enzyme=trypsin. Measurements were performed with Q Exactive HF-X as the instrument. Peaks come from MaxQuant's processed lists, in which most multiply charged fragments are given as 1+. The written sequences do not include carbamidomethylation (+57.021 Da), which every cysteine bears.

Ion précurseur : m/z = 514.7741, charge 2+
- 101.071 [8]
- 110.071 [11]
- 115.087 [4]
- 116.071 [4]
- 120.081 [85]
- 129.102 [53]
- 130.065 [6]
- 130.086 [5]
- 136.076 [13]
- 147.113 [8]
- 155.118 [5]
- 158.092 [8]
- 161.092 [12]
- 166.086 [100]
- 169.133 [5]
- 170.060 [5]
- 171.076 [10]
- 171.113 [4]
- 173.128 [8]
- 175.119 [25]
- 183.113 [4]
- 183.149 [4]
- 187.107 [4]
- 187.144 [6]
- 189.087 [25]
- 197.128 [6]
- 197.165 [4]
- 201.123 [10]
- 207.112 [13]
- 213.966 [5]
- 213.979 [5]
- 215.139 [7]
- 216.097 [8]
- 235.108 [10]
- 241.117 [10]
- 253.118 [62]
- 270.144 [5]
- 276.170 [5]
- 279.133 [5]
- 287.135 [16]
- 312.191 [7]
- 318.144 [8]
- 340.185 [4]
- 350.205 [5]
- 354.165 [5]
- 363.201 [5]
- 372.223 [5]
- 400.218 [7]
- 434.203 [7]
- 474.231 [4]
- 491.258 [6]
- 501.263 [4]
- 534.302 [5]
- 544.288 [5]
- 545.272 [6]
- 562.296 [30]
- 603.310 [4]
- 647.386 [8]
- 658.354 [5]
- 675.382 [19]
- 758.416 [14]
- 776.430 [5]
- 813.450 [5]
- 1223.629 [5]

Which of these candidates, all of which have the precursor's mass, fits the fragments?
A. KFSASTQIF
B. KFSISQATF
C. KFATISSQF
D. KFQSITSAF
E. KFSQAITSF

E fits best. Matched b and y ions by option: 3 for A, 3 for B, 2 for C, 3 for D and 9 for E.

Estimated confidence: confident
Assignments:
imm(Q): 101.071
imm(F): 120.081
TS-CO internal: 161.092
y1: 166.086
TS-H2O internal: 171.076
IT-CO internal: 187.144
TS internal: 189.087
IT-H2O internal: 197.128
IT internal: 215.139
SQ internal: 216.097
y2-H2O: 235.108
y2: 253.118
b2: 276.170
SQA internal: 287.135
y3: 354.165
b3: 363.201
SQAI internal: 400.218
FSQA internal: 434.203
b4-NH3: 474.231
b4: 491.258
a5: 534.302
b5-H2O: 544.288
b5-NH3: 545.272
b5: 562.296
a6: 647.386
b6-NH3: 658.354
b6: 675.382
b7-H2O: 758.416
b7: 776.430